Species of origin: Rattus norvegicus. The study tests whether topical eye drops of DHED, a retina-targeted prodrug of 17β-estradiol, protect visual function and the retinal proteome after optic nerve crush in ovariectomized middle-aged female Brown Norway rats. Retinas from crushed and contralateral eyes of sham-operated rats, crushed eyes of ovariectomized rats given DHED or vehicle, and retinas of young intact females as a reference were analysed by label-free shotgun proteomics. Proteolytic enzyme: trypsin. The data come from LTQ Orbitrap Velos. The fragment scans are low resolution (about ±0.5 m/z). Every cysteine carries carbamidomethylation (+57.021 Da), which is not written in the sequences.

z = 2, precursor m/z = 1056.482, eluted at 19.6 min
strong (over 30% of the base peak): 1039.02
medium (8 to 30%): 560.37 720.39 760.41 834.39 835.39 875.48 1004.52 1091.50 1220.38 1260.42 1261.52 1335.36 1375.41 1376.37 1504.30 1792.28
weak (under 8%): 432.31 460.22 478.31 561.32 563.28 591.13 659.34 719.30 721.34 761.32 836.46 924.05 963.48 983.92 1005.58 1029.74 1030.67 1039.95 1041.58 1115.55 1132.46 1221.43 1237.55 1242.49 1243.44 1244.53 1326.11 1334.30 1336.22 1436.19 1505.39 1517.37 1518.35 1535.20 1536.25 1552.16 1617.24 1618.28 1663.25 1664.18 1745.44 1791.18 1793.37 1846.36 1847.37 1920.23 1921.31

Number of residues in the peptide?
The peptide has 18 residues.

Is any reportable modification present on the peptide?
Nope.

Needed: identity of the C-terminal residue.
Arginine, symbol R.

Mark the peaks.
y4+ 432.31, y5+ +Q 560.37, y6+ +V 659.34, y7+ +T 760.41, y8+ +D 875.48, y9+ +E 1004.52, y10+ +Q 1132.46, y11+ +Q 1260.42, y12+ +D 1375.41, y16++ 924.05, b10+ 1237.55, y10-NH3+ 1115.55, y11-H2O+ 1242.49, y11-NH3+ 1243.44, b4-NH3+ 478.31, b5-NH3+ 591.13, b6-H2O+ 719.30, b6-NH3+ 720.39, b7-H2O+ 834.39, b8-NH3+ 963.48, b9-NH3+ 1091.50, b10-NH3+ 1220.38, b11-NH3+ 1335.36, y5+ isotope 561.32, b6-NH3+ isotope 721.34, y7+ isotope 761.32, y9+ isotope 1005.58, b10-NH3+ isotope 1221.43, y11-NH3+ isotope 1244.53, y11+ isotope 1261.52, b11-NH3+ isotope 1336.22, y12+ isotope 1376.37

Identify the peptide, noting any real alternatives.
QHTQLEDQQEDTVQEGAR
Est. probability: 99%

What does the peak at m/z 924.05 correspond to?
m/z 924.05 is y16++: the last 16 residues (TQLEDQQEDTVQEGAR), charge 2+.